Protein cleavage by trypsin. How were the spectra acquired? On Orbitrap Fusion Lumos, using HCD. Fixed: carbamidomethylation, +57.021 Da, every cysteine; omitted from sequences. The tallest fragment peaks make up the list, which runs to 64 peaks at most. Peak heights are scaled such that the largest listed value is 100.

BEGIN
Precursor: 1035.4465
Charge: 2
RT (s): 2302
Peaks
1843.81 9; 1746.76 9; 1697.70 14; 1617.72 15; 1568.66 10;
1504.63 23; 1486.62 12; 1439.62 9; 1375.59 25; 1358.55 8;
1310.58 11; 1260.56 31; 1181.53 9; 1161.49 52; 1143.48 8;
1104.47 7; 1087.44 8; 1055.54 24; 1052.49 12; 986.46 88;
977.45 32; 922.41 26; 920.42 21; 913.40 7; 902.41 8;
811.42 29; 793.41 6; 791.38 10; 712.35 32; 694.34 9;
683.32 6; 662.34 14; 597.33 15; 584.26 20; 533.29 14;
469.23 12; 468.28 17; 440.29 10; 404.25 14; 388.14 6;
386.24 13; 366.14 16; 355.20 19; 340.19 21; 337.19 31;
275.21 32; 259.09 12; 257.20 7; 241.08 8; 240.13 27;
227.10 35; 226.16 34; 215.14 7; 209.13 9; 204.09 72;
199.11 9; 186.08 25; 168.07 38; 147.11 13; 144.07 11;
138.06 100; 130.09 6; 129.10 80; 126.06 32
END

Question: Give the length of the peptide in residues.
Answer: The peptide has 17 residues.

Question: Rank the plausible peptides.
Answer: KPEIEDVGS(ph)DEEEEEKK, probability 0.99

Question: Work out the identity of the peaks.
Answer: 129.10 (y_1-H2O), 130.09 (y_1-NH3), 147.11 (y_1), 199.11 (PE-CO internal), 209.13 (b_2-NH3), 226.16 (b_2), 227.10 (PE internal), 241.08 (EE-H2O internal), 257.20 (y_2-H2O), 259.09 (EE internal), 275.21 (y_2), 337.19 (b_3-H2O), 340.19 (PEI internal), 355.20 (b_3), 386.24 (y_3-H2O), 388.14 (EEE internal), 404.25 (y_3), 440.29 (a_4), 468.28 (b_4), 469.23 (b_9-H3PO4++), 533.29 (y_4), 584.26 (PEIED internal), 597.33 (b_5), 662.34 (y_5), 683.32 (PEIEDV internal), 694.34 (b_6-H2O), 712.35 (b_6), 791.38 (y_6), 793.41 (b_7-H2O), 811.42 (b_7), 902.41 (y_7-H2O), 913.40 (b_16-H3PO4++), 920.42 (y_7), 922.41 (y_16-H3PO4++), 986.46 (prec-H3PO4++), 1052.49 (b_10-H3PO4), 1104.47 (y_9-H3PO4), 1161.49 (y_10-H3PO4), 1181.53 (b_11-H3PO4), 1260.56 (y_11-H3PO4), 1310.58 (b_12-H3PO4), 1358.55 (y_11), 1375.59 (y_12-H3PO4), 1439.62 (b_13-H3PO4), 1504.63 (y_13-H3PO4), 1568.66 (b_14-H3PO4), 1617.72 (y_14-H3PO4), 1697.70 (b_15-H3PO4), 1746.76 (y_15-H3PO4), 1843.81 (y_16-H3PO4)

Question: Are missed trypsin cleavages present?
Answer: Number missed: 1, directly after K16.